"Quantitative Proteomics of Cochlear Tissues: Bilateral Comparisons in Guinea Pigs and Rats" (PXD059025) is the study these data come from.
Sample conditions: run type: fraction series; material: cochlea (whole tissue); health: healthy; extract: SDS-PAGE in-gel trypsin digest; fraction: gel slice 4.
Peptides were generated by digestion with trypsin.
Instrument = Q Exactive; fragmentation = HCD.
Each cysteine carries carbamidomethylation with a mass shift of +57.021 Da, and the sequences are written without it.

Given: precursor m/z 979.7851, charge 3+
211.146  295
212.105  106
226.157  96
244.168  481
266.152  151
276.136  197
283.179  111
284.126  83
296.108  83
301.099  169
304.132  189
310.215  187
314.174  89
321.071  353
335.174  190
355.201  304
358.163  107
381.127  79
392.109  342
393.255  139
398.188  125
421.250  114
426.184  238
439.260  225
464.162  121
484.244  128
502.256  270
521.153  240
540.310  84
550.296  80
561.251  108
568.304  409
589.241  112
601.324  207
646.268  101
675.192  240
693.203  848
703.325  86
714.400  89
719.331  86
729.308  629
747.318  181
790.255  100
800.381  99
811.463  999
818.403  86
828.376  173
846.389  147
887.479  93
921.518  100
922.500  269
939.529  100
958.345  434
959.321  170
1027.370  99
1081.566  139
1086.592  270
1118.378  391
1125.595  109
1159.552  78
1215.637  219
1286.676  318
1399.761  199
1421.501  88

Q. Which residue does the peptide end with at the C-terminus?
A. K, lysine.

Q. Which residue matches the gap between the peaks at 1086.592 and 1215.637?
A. Peak-to-peak difference 129.045; matches glutamate (E), residue mass 129.043.

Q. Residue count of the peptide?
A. Residue count: 26.

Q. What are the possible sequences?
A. CCAEGDPPACYGTVLAEFQPLVEEPK
Probability: 0.99

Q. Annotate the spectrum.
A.
y2 244.168
y4 502.256
y5 601.324
y7 811.463
y8 939.529
y9 1086.592
y10 1215.637
y11 1286.676
y12 1399.761
b2 321.071
b3 392.109
b4 521.153
b6 693.203
b7 790.255
b9 958.345
b10 1118.378
y2-18 226.157
y3-18 355.201
y4-18 484.244
y8-18 921.518
y8-17 922.500
b6-18 675.192
b13-18 1421.501
PL internal 211.146
PPA internal 266.152
FQ internal 276.136
PLV internal 310.215
LAE internal 314.174
VEE internal 358.163
CYG internal 381.127
PPAC internal 426.184
PLVE internal 439.260
PLVEE internal 568.304
PPACYG internal 646.268

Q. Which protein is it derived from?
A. Albumin (Alb, P02770, Rattus norvegicus), residues 384 to 409.